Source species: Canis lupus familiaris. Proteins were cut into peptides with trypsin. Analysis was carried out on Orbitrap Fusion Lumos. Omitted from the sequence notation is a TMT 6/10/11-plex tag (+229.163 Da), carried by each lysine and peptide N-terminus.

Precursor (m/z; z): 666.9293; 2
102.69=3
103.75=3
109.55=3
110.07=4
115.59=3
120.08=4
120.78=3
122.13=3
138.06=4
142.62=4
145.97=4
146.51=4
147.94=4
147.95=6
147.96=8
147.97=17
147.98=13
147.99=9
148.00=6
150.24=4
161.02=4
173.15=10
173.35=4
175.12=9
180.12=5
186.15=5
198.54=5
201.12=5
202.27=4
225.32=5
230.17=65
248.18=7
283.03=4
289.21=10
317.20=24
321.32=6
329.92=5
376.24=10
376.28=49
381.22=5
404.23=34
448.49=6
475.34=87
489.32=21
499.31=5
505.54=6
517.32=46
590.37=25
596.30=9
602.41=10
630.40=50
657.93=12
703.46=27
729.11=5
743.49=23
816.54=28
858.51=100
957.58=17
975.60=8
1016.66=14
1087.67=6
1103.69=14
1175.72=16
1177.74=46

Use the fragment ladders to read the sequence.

Since the precursor at m/z 666.9293 has charge 2+, its neutral mass is 1331.844 Da.

Beginning at water plus a proton (19.018), read the y ions from the C-terminus:
y1 376.28: +357.26 = K(+229.16)
y2 475.34: +99.06 = V
y3 590.37: +115.03 = D
y4 703.46: +113.09 = L/I
y5 816.54: +113.08 = L/I
y7 1016.66: +200.12 = a gap (could be L/I + S, or T + V, in either order)
Last y -> MH+ (whole peptide): 316.19 = S with the terminal +229.16

The b ions, taken from the N-terminus, build up from a proton (1.007):
b1 317.20: +316.19 = S with the terminal +229.16
b2 404.23: +87.03 = S
b3 517.32: +113.09 = L/I
b4 630.40: +113.08 = L/I
b5 743.49: +113.09 = L/I
b6 858.51: +115.02 = D
b7 957.58: +99.07 = V
Taking water and the last b ion from MH+ leaves 357.26 = K(+229.16)

Answer: the peptide is SSILLDVK, with calculated mass 1331.843 Da. Telling L from I takes more than these masses.

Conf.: 0.99
Peak assignments: 858.51: b6; 475.34: y2; 230.17: cleaved tag; 630.40: b4; 376.28: y1; 517.32: b3; 404.23: b2; 816.54: y5; 703.46: y4; 590.37: y3; 317.20: b1; 743.49: b5; 489.32: a3; 957.58: b7; 1016.66: y7; 657.93: p-H2O++; 289.21: a1; 602.41: a4; 376.24: a2; 499.31: b3-H2O; 201.12: int SI